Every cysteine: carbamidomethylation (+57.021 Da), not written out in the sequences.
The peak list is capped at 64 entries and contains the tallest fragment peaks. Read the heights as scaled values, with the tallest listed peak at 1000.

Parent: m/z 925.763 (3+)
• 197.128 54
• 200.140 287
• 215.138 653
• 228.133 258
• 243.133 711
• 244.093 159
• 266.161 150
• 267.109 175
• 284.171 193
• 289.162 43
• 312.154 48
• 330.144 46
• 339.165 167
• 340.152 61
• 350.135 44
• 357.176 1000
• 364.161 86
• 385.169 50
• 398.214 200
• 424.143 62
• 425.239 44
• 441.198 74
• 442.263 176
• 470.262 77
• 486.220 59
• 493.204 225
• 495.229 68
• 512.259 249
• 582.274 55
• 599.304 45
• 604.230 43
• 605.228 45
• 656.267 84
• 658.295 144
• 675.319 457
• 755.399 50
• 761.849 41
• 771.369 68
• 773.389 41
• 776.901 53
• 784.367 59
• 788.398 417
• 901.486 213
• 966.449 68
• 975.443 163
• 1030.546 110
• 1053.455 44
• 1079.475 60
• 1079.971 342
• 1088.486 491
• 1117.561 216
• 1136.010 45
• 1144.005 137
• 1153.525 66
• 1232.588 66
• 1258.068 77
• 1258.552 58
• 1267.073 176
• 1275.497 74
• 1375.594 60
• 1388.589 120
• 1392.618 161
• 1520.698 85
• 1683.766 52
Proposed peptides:
1. LENLEPEHEYKCDSEILYNNHK with an M+1 precursor, probability 90%
Molecular formula: C120H180N32O42S | Matched intensity: 84% | Bonds covered: 16 of 21 | From protein: Receptor-type tyrosine-protein phosphatase C (PTPRC, P08575) | Location: 356-377 | Neutral mass: 2774.267 Da (M+1 peak) | Residues the ladder does not order: L1-E2, P6-E7, H8-E9, S14-E15, H21-K22
Fragment assignments:
mz,ion
200.140,NL-CO internal
215.138,a2+
228.133,NL internal
243.133,b2+
244.093,EN internal
266.161,y2-H2O+
267.109,EH internal
284.171,y2+
339.165,b3-H2O+
340.152,b3-NH3+
357.176,b3+
364.161,PEH internal
398.214,y3+
442.263,a4+
470.262,b4+
486.220,ENLE internal
493.204,EPEH internal
495.229,y4-NH3+
512.259,y4+
582.274,b5-NH3+
599.304,b5+
656.267,PEHEY internal
658.295,y5-NH3+
675.319,y5+
771.369,y6-NH3+
788.398,y6+
901.486,y7+
975.443,y15++
1079.475,y17-H2O++
1079.971,y17-NH3++
1088.486,y17++
1117.561,y9+
1144.005,y18-H2O++
1232.588,y10+
1258.068,y20-NH3++
1375.594,y11-NH3+
1392.618,y11+
1520.698,y12+
1683.766,y13+

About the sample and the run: Sample: Homo sapiens. Conditions of this sample: clinical group: rheumatoid arthritis; material: CD14+ monocytes; treatment: tocilizumab; time: 4 months; method: LC-MS/MS Q Exactive. Protein cleavage by trypsin. The peptide ions were fragmented by HCD.